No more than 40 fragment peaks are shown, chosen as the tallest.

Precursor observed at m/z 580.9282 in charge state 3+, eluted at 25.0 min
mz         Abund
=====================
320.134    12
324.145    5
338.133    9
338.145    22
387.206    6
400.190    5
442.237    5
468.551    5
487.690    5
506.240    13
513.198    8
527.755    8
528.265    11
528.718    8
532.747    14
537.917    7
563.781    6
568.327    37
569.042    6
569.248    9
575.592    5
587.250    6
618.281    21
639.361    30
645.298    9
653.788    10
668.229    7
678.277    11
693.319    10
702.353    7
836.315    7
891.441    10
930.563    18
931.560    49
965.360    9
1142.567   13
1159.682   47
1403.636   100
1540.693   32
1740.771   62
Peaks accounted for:
320.134  b(3)-H2O
338.145  b(3)
468.551  y(13) 3+
506.240  b(5)
537.917  y(15) 3+
568.327  y(4)
618.281  y(11) 2+
639.361  y(5)
653.788  y(12) 2+
678.277  b(7)
693.319  y(13)-H2O 2+
891.441  y(7)
965.360  b(10)
1403.636  y(13)
1540.693  y(14)
1740.771  p
Sequences that fit: {"EAHPAGDGDDHAFVFR": "99%"}
Modifications: none; Elemental formula: C76H105N23O25; Monoisotopic mass: 1739.7652 Da; Error: -1.4 ppm; Bonds covered: 10 of 15; Protein: Dihydrofolate reductase (CCNA_02210, A0A0H3C9U0); Position in protein: 151-166; Observed mass: 1739.763 Da

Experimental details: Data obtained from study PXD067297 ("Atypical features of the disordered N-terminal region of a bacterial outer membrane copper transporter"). organism=Caulobacter vibrioides NA1000. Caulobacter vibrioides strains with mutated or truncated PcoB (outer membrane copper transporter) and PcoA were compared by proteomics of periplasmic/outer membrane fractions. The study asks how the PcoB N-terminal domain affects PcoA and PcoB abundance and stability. Experimental condition: strain: NA1000; medium: PYE. The proteins had been digested by trypsin. Spectra were acquired on timsTOF Pro.